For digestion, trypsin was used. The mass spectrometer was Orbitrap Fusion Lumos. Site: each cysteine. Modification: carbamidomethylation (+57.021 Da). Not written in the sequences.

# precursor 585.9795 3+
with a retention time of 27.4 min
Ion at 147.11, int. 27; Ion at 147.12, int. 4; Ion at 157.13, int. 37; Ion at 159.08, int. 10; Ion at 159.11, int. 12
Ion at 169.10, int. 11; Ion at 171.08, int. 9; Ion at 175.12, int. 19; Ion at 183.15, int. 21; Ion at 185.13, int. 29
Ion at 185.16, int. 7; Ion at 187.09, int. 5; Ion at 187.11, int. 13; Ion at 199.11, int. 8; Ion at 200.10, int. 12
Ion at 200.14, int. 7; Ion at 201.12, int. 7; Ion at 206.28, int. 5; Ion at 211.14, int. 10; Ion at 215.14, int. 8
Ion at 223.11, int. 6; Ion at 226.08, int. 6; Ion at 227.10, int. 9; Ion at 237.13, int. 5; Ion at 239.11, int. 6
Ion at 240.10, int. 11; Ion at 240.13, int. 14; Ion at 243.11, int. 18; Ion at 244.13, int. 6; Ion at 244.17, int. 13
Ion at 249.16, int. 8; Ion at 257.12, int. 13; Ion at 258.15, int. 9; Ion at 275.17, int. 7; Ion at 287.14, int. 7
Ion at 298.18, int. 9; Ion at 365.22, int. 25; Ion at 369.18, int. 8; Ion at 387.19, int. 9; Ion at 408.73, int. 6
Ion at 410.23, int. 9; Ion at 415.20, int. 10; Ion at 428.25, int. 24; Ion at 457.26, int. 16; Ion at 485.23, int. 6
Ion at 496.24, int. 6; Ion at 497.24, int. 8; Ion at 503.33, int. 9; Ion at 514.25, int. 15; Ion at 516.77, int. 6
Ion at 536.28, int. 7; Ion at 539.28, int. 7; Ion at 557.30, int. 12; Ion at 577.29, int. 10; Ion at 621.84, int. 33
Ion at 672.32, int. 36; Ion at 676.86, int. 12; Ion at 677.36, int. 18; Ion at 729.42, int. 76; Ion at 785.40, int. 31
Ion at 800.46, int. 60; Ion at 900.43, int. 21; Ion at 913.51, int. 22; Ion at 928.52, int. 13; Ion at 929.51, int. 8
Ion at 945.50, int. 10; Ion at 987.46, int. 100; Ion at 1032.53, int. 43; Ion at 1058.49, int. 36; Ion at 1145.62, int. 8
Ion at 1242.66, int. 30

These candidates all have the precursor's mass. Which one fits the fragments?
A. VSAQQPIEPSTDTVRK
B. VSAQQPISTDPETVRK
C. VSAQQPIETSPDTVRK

Answer: B
Number of matched b and y ions: 11 for A, 14 for B and 11 for C.

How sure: very strong
Assigned peaks: 147.11: y1+ | 159.11: a2+ | 169.10: b2-H2O+ | 187.11: b2+ | 240.13: b3-H2O+ | 258.15: b3+ | 287.14: internal SAQ | 298.18: internal PIS | 365.22: y6++ | 369.18: b4-NH3+ | 496.24: b5-H2O+ | 503.33: y4+ | 514.25: b5+ | 516.77: y9++ | 621.84: y11++ | 676.86: y12-H2O++ | 677.36: y12-NH3++ | 729.42: y6+ | 785.40: y14++ | 945.50: y8+ | 1032.53: y9+ | 1145.62: y10+ | 1242.66: y11+